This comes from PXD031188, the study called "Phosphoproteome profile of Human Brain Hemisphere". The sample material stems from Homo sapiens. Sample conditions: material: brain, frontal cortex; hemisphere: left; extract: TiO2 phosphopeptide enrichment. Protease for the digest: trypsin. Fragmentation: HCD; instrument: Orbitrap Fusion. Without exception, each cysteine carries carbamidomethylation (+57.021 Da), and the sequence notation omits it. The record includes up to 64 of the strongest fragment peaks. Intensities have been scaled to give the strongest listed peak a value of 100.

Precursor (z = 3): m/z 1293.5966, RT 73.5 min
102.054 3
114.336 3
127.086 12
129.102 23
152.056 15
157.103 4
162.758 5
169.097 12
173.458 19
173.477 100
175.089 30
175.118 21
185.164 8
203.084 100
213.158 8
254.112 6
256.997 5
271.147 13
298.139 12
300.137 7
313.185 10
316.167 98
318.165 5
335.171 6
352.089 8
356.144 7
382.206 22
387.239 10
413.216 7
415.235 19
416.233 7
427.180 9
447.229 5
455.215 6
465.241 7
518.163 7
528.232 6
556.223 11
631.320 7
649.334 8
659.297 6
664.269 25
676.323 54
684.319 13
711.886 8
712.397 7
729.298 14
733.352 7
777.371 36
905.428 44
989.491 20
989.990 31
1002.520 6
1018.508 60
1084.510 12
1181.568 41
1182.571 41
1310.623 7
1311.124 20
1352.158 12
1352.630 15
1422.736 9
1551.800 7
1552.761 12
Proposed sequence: AMIVPSS[Phospho]PSKT[Phospho]PEEVSTPAEEEKLYLQTPTSSER - about even; else AMIVPS[Phospho]SPSKT[Phospho]PEEVSTPAEEEKLYLQTPTSSER - less likely; else AMIVPSSPS[Phospho]KT[Phospho]PEEVSTPAEEEKLYLQTPTSSER - less likely
The fragments leave the site open.
Assigned peaks (best match): imm E at 102.054, internal-PA at 169.097, a2 at 175.089, y1 at 175.118, internal-IV-28 at 185.164, b2 at 203.084, internal-IV at 213.158, internal-PAE at 298.139, internal-PSK at 313.185, b3 at 316.167, internal-PSS[Phospho] at 352.089, internal-PEE at 356.144, a4 at 387.239, b4 at 415.235, internal-PAEE at 427.180, internal-PEEV at 455.215, internal-PAEEE at 556.223, y6-17 at 659.297, internal-PSS[Phospho]PSK at 664.269, y6 at 676.323, internal-PAEEEK at 684.319, y12^2 at 711.886, y7 at 777.371, y8 at 905.428, y17^2 at 989.491, y17^2 M+1 at 989.990, y9 at 1018.508, y10 at 1181.568, y10 M+1 at 1182.571, y23^2 at 1310.623, y23^2 M+1 at 1311.124, y24-98^2 at 1352.158, y12 at 1422.736, y13 at 1551.800